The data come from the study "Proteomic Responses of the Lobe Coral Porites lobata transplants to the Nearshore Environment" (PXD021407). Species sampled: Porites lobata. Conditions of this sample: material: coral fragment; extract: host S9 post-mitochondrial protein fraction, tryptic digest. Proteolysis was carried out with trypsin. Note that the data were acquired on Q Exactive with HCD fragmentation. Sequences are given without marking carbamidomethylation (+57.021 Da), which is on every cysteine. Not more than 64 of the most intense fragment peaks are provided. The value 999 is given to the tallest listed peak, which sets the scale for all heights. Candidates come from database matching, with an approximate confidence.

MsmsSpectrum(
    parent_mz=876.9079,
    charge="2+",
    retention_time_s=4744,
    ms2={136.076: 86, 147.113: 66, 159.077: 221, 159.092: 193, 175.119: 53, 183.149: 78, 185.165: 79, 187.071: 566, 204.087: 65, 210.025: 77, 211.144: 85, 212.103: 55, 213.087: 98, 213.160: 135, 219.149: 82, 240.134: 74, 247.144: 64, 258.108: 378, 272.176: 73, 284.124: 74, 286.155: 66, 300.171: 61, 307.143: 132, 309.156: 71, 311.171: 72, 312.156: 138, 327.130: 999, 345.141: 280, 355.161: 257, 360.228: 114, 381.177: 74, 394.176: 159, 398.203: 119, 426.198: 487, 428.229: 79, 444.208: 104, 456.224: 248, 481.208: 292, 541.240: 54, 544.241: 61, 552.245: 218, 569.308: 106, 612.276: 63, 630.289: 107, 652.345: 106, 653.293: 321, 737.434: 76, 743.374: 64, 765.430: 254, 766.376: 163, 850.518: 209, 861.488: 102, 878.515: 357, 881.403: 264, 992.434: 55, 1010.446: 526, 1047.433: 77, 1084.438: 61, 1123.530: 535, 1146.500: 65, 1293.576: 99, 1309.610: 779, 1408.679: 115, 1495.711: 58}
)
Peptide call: DAASVWLEDITASSCK
Confidence: high, 99%
Modifications: only the fixed ones
Formula: C74H117N19O28S
Error: -1.4 ppm
Share of listed intensity explained: 66%
Bond coverage: 14 of 15
Organism: Porites lobata
Measured neutral mass: 1751.801 Da
Order taken from the database: D1-A2
Annotated peaks:
* 147.113 = y1
* 159.077 = a2
* 159.092 = imm. W
* 187.071 = b2
* 258.108 = b3
* 272.176 = internal WL-CO
* 286.155 = internal VW
* 300.171 = internal WL
* 307.143 = y2
* 327.130 = b4-H2O
* 345.141 = b4
* 394.176 = y3
* 426.198 = b5-H2O
* 444.208 = b5
* 481.208 = y4
* 544.241 = internal WLED
* 552.245 = y5
* 612.276 = b6-H2O
* 630.289 = b6
* 653.293 = y6
* 743.374 = b7
* 766.376 = y7
* 881.403 = y8
* 992.434 = y9-H2O
* 1010.446 = y9
* 1123.530 = y10
* 1309.610 = y11
* 1408.679 = y12
* 1495.711 = y13